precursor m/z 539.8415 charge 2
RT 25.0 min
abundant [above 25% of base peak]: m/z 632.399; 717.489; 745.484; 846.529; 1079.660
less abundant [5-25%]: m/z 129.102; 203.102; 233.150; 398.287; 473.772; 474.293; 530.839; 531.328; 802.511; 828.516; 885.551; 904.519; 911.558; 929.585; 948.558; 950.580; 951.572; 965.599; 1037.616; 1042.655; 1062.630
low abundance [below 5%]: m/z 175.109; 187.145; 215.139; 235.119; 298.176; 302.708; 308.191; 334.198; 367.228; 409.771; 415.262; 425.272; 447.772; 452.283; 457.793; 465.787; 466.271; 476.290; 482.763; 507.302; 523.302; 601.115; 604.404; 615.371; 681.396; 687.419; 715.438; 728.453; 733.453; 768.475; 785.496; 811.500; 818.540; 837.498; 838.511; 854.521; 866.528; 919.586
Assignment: KIRPHITTL, confident
PTMs: none; Molecular formula: C49H87N15O12; Monoisotopic mass: 1077.6659 Da; Error: +2.4 ppm; Explained intensity: 44%; Bonds covered: 7 of 8; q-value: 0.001; From protein: Pumilio homolog 2 (PUM2, Q8TB72); Location: 1023-1031; Observed mass: 1077.668 Da; Order taken from the database: P4-H5
Marked peaks:
y2-18: 215.139
y2: 233.150
b5-17^2: 308.191
y3: 334.198
b3: 398.287
b8^2: 474.293
precursor-18^2: 530.839
precursor-17^2: 531.328
a5: 604.404
b5-17: 615.371
b5: 632.399
y6: 681.396
a6: 717.489
b6-17: 728.453
b6: 745.484
a7: 818.540
b7-18: 828.516
y7: 837.498
b7: 846.529
y8: 950.580

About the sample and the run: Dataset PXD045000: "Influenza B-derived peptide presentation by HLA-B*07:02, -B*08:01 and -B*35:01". Sample species: Homo sapiens. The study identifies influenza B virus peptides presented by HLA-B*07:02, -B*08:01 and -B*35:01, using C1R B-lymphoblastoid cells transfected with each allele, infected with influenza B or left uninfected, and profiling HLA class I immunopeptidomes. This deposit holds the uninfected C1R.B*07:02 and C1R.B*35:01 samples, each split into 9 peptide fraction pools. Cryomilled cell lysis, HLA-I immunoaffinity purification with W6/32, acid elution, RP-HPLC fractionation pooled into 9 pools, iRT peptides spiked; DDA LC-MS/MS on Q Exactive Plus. Sample conditions: strain: C1R.B*07:02; material: B-lymphoblastoid cells; genotype: transfected with HLA-B*07:02; treatment: uninfected; extract: HLA class I peptides immunopurified with W6/32 antibody; fraction: pool 5. No protease was used to prepare these peptides.